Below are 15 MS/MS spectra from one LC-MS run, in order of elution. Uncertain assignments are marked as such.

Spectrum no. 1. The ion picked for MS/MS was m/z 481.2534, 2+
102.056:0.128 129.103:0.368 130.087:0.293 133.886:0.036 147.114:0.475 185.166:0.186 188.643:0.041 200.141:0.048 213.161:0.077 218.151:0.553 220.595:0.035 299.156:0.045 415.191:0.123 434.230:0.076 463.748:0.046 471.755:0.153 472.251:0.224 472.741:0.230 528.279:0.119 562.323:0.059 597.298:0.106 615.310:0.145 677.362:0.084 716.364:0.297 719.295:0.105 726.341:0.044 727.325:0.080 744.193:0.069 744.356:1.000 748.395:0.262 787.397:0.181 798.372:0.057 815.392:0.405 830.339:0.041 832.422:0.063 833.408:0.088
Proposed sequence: IREESEAK (confidence 0.70)
Peak annotations:
m/z 147.11: y1
m/z 218.15: y2
m/z 434.23: y4
m/z 528.28: b4
m/z 615.31: b5
m/z 744.36: b6
m/z 815.39: b7
m/z 129.10: y1-H2O
m/z 130.09: y1-NH3
m/z 200.14: y2-H2O
m/z 597.30: b5-H2O
m/z 299.16: b5-H2O 2+
m/z 726.34: b6-H2O
m/z 727.33: b6-NH3
m/z 798.37: b7-NH3
m/z 716.36: a6
m/z 787.40: a7
m/z 472.25: prec-H2O 2+
m/z 472.74: prec-NH3 2+
m/z 102.06: immonium E

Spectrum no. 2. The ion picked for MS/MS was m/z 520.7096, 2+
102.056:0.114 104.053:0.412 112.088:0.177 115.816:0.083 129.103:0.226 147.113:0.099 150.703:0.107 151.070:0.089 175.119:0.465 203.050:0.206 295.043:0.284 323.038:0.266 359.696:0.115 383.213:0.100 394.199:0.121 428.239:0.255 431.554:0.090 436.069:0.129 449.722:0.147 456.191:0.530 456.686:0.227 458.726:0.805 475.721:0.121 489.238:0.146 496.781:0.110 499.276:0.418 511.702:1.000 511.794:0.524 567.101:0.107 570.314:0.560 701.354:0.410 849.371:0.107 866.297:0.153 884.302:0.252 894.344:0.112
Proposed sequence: unknown

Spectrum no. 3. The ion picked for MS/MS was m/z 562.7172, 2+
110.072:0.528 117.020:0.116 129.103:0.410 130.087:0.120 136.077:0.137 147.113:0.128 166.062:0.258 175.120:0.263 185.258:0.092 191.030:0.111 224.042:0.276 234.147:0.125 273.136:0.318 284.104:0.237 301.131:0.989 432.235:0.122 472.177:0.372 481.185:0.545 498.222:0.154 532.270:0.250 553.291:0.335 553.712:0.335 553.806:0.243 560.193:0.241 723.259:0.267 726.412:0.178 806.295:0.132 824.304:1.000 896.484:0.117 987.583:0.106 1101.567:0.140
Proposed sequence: unidentified

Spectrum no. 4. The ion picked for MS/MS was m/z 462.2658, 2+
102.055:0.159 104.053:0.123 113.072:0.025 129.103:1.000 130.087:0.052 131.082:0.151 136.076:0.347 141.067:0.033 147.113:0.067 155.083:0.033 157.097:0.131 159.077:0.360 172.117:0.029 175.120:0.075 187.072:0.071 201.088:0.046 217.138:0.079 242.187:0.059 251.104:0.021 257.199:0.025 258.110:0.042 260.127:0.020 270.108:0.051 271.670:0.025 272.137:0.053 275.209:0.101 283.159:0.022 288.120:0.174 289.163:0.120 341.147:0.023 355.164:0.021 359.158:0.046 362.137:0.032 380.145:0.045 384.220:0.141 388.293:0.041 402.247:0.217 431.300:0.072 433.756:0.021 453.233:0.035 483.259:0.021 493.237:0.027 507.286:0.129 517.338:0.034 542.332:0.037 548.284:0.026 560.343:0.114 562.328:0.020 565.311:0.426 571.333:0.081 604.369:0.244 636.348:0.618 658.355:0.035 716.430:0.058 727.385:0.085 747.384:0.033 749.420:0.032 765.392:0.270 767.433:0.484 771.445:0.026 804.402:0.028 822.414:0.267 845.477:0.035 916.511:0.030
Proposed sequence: GVYSELKK (confidence 0.99)
Mods: none; Elemental formula: C42H70N10O13; From protein: Protein translocase subunit SecE (secE, A0A1M6LZT0)
Peak annotations:
m/z 147.11: y1
m/z 275.21: y2
m/z 388.29: y3
m/z 517.34: y4
m/z 604.37: y5
m/z 767.43: y6
m/z 384.22: y6 2+
m/z 433.76: y7 2+
m/z 157.10: b2
m/z 130.09: y1-NH3
m/z 257.20: y2-H2O
m/z 749.42: y6-H2O
m/z 129.10: a2
m/z 362.14: internal YSE-H2O
m/z 380.15: internal YSE
m/z 102.06: immonium E
m/z 136.08: immonium Y
Probable second peptide in the scan: MLKPAEGVEGVKK/3 at m/z 462.60, with y4 431.30, y5 560.34, y7 716.43, b7 727.39, y8 845.48, y9 916.51

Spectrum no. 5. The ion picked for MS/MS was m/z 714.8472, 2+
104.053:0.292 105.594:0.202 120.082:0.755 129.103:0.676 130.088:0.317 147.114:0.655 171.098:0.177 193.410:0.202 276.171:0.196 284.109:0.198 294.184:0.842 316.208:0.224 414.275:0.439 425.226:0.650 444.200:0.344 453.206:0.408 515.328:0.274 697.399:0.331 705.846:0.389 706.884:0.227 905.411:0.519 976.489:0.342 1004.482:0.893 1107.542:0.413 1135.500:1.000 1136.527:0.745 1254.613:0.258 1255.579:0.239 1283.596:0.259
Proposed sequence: SRETSENTVMFK (confidence 0.90)
Mods: none; Elemental formula: C59H97N17O22S; From protein: UPF0297 protein SAMN02745219_02281 (SAMN02745219_02281, A0A1M6ICZ7)
Peak annotations:
m/z 147.11: y1
m/z 294.18: y2
m/z 425.23: y3
m/z 905.41: b8
m/z 453.21: b8 2+
m/z 1004.48: b9
m/z 129.10: y1-H2O
m/z 130.09: y1-NH3
m/z 276.17: y2-H2O
m/z 444.20: b8-H2O 2+
m/z 705.85: prec-H2O 2+
m/z 104.05: immonium M
m/z 120.08: immonium F

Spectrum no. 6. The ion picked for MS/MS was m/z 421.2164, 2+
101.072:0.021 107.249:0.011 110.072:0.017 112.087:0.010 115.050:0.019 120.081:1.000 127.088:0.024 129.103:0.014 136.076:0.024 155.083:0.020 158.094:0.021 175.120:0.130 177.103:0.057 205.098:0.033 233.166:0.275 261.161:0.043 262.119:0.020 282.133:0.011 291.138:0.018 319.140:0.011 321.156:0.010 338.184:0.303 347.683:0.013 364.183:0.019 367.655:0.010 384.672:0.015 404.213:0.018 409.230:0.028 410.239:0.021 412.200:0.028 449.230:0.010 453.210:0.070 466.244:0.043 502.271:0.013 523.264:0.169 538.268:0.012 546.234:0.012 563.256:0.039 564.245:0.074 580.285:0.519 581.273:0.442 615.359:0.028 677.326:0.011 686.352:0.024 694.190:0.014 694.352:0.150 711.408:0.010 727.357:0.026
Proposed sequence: FLFDGSR (confidence 0.60)
Peak annotations:
m/z 175.12: y1
m/z 581.27: y5
m/z 291.14: y5 2+
m/z 694.35: y6
m/z 347.68: y6 2+
m/z 261.16: b2
m/z 523.26: b4
m/z 580.29: b5
m/z 158.09: y1-NH3
m/z 563.26: y5-H2O
m/z 564.25: y5-NH3
m/z 282.13: y5-H2O 2+
m/z 677.33: y6-NH3
m/z 233.17: a2
m/z 112.09: immonium R-NH3
m/z 120.08: immonium F

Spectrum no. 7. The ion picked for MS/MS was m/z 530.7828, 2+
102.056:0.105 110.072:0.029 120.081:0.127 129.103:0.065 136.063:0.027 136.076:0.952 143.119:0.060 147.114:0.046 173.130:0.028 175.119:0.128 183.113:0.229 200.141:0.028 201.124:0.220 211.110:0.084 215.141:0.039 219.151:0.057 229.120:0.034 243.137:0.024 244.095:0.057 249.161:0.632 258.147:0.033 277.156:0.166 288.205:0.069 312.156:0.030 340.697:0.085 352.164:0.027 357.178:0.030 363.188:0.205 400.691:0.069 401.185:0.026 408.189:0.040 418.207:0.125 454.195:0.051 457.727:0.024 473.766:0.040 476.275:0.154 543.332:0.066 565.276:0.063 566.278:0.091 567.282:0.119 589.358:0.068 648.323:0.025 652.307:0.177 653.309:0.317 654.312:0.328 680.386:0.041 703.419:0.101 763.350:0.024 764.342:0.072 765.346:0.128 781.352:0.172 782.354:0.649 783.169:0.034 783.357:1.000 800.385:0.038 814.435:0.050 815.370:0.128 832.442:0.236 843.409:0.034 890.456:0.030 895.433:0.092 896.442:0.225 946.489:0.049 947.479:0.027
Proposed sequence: EVENILSEK (confidence 0.90)
Mods: none; Elemental formula: C45H77N11O18; From protein: 4-hydroxy-3-methylbut-2-en-1-yl diphosphate synthase (flavodoxin) (ispG, A0A1M6B485)
Peak annotations:
m/z 147.11: y1
m/z 363.19: y3
m/z 476.28: y4
m/z 589.36: y5
m/z 832.44: y7
m/z 229.12: b2
m/z 129.10: y1-H2O
m/z 258.15: y2-H2O
m/z 814.44: y7-H2O
m/z 211.11: b2-H2O
m/z 454.20: b4-H2O
m/z 567.28: b5-H2O
m/z 896.44: b8-H2O
m/z 102.06: a1
m/z 201.12: a2

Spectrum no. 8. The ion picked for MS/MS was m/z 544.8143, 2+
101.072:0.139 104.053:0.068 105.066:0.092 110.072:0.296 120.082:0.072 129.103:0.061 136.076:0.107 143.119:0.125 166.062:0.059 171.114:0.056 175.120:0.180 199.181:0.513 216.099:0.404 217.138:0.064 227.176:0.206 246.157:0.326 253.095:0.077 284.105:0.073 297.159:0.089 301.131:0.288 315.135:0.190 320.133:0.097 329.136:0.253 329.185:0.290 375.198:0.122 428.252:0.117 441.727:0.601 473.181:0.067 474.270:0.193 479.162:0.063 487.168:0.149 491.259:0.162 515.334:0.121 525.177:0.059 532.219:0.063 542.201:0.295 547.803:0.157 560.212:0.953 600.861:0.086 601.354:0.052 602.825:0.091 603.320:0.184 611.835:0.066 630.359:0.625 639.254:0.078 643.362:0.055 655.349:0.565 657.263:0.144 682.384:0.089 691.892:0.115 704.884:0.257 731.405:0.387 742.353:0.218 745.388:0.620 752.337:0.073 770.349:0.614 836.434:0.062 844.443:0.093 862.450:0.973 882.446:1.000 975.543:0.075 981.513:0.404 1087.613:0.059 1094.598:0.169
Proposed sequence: LIMTDNILR (confidence 0.95)
Mods: none; Elemental formula: C47H85N13O14S; From protein: Uncharacterized protein (SAMN02745219_01085, A0A1M6E0V1)
Peak annotations:
m/z 175.12: y1
m/z 515.33: y4
m/z 630.36: y5
m/z 731.41: y6
m/z 862.45: y7
m/z 975.54: y8
m/z 227.18: b2
m/z 844.44: y7-H2O
m/z 199.18: a2
m/z 104.05: immonium M

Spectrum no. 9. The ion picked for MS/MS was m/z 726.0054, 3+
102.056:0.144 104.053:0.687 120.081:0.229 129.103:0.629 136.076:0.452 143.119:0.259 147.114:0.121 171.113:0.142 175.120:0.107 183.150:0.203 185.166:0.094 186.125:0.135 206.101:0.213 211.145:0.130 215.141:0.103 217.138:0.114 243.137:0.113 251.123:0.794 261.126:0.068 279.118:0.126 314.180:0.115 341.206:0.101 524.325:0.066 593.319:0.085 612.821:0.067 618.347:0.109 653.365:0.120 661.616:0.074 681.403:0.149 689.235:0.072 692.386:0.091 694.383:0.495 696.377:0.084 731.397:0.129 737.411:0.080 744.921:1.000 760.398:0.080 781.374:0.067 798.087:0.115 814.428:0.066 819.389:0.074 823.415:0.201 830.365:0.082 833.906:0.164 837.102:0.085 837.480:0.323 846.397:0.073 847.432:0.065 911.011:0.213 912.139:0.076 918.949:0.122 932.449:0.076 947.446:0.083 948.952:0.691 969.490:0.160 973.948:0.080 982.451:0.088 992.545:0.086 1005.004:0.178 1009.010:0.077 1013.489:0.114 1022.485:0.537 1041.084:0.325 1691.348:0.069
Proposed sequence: unassigned

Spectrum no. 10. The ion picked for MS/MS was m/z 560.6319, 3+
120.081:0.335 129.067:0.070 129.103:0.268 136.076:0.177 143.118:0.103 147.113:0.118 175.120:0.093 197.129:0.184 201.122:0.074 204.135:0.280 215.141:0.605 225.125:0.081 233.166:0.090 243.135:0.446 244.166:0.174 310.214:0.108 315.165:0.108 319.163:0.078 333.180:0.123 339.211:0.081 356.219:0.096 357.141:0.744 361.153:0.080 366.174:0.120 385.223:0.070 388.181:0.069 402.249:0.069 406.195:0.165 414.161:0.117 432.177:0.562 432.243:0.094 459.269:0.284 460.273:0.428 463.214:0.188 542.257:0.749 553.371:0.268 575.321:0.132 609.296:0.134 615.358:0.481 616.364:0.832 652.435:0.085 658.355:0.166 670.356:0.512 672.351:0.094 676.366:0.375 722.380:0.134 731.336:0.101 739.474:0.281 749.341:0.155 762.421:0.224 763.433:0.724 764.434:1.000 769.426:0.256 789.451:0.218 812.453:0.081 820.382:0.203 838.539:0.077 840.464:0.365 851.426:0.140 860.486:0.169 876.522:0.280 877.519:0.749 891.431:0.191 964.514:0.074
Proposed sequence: unidentified
Some peaks fit a peptide that may have been co-isolated: EIIFGVGGGIR/2 at m/z 559.33, with y1 175.12, b2 243.14, b3 356.22, y4 402.25, y5 459.27, y7 615.36, y8 762.42

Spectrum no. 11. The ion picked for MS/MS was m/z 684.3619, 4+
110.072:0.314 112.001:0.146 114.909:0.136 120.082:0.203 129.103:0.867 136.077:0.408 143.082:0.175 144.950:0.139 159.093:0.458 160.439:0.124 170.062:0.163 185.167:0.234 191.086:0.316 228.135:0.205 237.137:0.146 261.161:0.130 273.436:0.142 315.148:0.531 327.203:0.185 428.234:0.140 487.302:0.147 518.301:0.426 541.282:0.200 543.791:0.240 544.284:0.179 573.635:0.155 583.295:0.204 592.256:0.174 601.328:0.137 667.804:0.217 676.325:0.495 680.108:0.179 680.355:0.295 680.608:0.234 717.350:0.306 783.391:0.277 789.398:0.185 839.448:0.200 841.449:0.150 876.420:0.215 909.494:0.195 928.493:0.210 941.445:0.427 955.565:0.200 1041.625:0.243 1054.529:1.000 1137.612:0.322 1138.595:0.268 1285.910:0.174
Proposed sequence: not identified

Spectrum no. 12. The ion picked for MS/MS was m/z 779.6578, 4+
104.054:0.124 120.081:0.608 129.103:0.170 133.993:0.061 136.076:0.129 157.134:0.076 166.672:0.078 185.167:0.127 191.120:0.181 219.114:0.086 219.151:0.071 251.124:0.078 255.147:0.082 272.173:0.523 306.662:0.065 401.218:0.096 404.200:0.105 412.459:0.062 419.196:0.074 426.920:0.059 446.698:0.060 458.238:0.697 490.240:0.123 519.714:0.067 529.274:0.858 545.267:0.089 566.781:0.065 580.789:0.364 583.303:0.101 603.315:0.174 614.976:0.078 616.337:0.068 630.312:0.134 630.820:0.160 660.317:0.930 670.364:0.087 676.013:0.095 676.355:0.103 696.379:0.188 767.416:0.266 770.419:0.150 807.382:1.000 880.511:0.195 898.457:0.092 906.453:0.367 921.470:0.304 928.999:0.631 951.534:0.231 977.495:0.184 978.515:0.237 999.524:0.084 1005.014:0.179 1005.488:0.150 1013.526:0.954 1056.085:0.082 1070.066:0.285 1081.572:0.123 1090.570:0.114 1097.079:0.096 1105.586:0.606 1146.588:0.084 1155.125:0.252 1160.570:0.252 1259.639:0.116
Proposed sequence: none found

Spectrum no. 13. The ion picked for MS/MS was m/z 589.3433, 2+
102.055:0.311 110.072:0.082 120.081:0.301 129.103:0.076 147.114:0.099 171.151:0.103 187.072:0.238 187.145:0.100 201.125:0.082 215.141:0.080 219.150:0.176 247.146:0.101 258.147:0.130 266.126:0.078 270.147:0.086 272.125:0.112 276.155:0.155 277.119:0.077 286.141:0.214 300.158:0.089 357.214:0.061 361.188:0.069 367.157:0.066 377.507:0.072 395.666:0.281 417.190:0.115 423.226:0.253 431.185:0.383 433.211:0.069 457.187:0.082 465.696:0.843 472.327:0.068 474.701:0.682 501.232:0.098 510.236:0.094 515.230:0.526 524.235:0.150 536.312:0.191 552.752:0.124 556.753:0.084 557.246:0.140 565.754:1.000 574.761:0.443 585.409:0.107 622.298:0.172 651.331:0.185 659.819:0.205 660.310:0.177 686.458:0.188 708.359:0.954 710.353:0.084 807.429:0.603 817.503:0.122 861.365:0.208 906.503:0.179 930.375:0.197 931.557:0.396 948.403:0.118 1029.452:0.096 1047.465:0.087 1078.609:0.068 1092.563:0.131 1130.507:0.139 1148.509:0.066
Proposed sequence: VFNMTLLALR (confidence 0.90)
Mods: none; Elemental formula: C54H92N14O13S; From protein: Maltodextrin phosphorylase (SAMN02745219_00188, A0A1M6AL29)
Peak annotations:
m/z 472.33: y4
m/z 585.41: y5
m/z 686.46: y6
m/z 817.50: y7
m/z 931.56: y8
m/z 1078.61: y9
m/z 247.15: b2
m/z 361.19: b3
m/z 219.15: a2
m/z 120.08: immonium F

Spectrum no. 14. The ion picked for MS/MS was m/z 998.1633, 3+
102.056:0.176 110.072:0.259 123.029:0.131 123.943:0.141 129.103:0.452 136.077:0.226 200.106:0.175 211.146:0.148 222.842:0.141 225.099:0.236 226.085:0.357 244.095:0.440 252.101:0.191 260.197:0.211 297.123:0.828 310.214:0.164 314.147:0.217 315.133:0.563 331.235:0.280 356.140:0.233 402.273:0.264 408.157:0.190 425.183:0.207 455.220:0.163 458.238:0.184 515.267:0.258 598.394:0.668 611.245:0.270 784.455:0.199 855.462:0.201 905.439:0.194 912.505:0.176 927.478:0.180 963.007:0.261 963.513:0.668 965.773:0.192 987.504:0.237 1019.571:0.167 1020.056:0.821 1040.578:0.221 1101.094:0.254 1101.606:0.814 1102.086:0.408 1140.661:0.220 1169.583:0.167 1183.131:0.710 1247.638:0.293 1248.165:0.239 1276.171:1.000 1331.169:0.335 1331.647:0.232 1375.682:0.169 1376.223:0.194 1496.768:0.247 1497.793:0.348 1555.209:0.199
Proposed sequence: no confident match

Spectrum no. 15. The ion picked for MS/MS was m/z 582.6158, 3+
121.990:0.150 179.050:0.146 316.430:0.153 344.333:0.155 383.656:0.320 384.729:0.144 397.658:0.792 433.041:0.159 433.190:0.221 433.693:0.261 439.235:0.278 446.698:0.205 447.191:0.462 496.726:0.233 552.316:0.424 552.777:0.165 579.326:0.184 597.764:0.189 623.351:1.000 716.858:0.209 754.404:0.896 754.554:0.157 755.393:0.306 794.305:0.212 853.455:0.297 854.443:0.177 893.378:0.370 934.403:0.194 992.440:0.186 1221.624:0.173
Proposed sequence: no confident match

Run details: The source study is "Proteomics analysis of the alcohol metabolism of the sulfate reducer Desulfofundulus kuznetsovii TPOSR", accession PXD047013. Organism of origin: Desulfofundulus sp. TPOSR. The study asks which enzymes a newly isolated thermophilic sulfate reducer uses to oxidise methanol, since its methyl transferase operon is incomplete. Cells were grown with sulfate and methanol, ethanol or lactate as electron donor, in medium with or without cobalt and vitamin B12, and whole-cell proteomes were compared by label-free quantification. Sample conditions: strain: TPOSR (DSM 110707); genome: GCF_011393055.1; material: cells; treatment: lactate (20 mM) as electron donor; time: mid-exponential phase. Proteolysis: trypsin. MS/MS on Orbitrap Exploris 480, fragmentation by HCD.